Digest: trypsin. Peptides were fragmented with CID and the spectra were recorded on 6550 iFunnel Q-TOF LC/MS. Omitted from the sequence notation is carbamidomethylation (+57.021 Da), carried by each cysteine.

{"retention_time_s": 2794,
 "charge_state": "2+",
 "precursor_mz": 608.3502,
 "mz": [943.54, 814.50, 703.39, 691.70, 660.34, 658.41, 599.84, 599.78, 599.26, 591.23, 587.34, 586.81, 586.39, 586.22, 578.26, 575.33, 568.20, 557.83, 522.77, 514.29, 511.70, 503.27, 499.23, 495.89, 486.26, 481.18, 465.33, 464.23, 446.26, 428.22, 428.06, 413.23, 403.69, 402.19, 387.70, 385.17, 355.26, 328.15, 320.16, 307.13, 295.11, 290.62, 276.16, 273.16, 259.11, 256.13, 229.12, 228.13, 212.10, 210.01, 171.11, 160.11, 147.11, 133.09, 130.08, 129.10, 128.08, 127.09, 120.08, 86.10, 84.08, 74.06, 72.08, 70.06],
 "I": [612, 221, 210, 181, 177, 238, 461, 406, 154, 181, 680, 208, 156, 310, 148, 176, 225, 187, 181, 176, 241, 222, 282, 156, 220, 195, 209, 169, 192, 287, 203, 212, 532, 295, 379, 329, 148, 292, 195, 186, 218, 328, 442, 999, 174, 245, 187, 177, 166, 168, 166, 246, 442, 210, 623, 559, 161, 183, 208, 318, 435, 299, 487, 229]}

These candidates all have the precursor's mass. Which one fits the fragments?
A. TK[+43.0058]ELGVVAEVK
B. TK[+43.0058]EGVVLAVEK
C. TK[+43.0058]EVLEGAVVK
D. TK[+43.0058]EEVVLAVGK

Option B.

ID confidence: highly likely
Alternative assignments: [+43.0058]-TKEGVVLAVEK (less likely)
What each peak is for the leading candidate: [(147.11, "y1"), (276.16, "y2"), (446.26, "y4"), (658.41, "y6"), (814.50, "y8"), (943.54, "y9"), (557.83, "y10++"), (273.16, "b2"), (402.19, "b3"), (129.10, "y1-H2O"), (130.08, "y1-NH3"), (256.13, "b2-NH3"), (385.17, "b3-NH3"), (74.06, "a1"), (599.84, "precursor-NH3++"), (72.08, "Imm-V"), (84.08, "Imm-K-NH3"), (86.10, "Imm-L/I")]